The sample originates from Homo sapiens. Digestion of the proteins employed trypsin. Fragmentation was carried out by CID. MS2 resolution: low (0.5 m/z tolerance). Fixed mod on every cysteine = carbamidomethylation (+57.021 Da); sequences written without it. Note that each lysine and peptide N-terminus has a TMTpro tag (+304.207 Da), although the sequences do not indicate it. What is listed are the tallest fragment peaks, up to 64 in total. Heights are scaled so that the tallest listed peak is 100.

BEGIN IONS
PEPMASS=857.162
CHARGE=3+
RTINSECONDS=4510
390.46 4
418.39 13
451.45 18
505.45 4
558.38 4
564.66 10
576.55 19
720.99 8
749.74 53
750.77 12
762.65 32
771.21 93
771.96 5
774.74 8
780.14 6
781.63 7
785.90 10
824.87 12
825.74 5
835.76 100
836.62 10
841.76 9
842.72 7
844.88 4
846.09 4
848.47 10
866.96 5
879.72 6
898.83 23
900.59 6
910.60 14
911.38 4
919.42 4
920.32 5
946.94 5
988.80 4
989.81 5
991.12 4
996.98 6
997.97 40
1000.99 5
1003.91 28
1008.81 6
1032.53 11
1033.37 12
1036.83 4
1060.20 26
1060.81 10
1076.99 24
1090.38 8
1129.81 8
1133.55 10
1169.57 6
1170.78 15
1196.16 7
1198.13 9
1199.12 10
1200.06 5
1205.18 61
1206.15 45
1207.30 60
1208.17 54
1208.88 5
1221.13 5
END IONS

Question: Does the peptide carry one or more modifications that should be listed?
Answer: Modifications to report: none.

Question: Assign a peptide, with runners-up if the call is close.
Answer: ISAPTPEEKEEWIK (0.99)

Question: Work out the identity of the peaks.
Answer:
- y1, 451.45
- y2, 564.66
- y4, 879.72
- y5, 1008.81
- y7++, 785.90
- y9++, 898.83
- y11++, 997.97
- y12++, 1033.37
- y13++, 1076.99
- b1, 418.39
- b2, 505.45
- b3, 576.55
- b5, 774.74
- b8, 1129.81
- b9++, 781.63
- b10++, 846.09
- b11++, 910.60
- b12++, 1003.91
- b13++, 1060.20
- a1, 390.46

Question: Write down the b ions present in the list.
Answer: b1, b2, b3, b5, b8, b9, b10, b11, b12 and b13.

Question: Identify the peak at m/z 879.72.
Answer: m/z 879.72 is y4: the last 4 residues (EWIK), charge 1+.